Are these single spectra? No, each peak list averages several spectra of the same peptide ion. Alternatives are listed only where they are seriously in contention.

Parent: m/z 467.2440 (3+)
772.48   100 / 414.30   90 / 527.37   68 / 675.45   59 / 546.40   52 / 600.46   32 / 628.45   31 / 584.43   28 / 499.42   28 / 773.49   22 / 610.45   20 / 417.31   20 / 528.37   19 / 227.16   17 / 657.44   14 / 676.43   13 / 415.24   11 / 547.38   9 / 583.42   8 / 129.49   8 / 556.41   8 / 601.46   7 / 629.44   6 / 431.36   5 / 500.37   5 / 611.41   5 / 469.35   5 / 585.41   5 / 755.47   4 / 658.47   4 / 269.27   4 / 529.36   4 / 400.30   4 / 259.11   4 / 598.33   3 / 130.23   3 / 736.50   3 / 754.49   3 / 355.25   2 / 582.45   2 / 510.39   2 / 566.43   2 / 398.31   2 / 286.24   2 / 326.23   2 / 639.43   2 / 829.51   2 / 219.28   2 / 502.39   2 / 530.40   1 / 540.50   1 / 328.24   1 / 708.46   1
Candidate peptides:
#1 RAGELTPEELER (very high)
Elemental formula: C58H98N18O22 | Calculated mass: 1398.7103 Da | Bond coverage: 6 of 11 | Order taken from the database: R1-E4, L10-R12
Fragment ions: 772.48: y6, 414.30: b4, 527.37: b5, 675.45: y5, 546.40: y4, 628.45: b6, 499.42: a5, 773.49: y6 M+1, 610.45: b6-H2O, 417.31: y3, 657.44: y5-H2O, 676.43: y5 M+1, 415.24: b4 M+1, 547.38: y4 M+1, 629.44: b6 M+1, 755.47: y6-NH3, 400.30: y3-NH3, 754.49: y6-H2O, 510.39: b5-NH3

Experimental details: Sample origin: Zea mays. The fragments were produced by HCD. Fragment tolerance: 0.5 m/z.